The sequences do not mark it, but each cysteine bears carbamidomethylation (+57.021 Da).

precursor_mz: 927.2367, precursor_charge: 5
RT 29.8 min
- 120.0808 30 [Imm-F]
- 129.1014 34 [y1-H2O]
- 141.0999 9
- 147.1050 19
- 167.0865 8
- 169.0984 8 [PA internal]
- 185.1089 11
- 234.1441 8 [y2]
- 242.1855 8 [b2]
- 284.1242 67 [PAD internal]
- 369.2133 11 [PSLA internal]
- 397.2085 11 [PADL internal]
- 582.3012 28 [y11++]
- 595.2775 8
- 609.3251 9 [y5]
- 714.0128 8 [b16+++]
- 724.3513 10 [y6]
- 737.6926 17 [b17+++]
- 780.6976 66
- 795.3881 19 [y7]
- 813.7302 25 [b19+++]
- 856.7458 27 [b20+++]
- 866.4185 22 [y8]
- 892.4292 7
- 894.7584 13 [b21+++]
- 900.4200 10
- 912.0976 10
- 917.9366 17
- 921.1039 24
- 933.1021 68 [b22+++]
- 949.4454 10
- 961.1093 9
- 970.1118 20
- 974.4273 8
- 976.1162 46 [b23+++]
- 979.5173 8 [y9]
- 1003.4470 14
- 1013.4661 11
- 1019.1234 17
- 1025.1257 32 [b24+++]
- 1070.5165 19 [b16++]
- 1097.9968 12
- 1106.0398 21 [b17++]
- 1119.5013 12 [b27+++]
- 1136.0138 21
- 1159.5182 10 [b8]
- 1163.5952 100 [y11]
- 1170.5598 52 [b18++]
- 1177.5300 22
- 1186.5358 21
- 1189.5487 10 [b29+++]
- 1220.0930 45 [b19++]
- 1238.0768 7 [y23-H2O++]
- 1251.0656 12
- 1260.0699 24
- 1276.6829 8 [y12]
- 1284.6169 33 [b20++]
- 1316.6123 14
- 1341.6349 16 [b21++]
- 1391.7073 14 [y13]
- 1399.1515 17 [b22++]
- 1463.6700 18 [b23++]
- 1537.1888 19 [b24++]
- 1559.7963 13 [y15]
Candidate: LKECCEK(glut)PLLEKSHCIAEVENDEM(ox)PADLPSLAADFVESK 40%; LK(glut)ECCEKPLLEKSHCIAEVENDEM(ox)PADLPSLAADFVESK 25%; LKECCEKPLLEK(glut)SHCIAEVENDEM(ox)PADLPSLAADFVESK 20%
The site of the modification is ambiguous.
Measured neutral mass: 4631.147 Da

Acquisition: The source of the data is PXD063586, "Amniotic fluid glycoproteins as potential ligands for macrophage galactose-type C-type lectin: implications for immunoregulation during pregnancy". Species: Homo sapiens. Experimental condition: material: amniotic fluid. Cleaved with trypsin. Analysis was carried out on Orbitrap Exploris 480.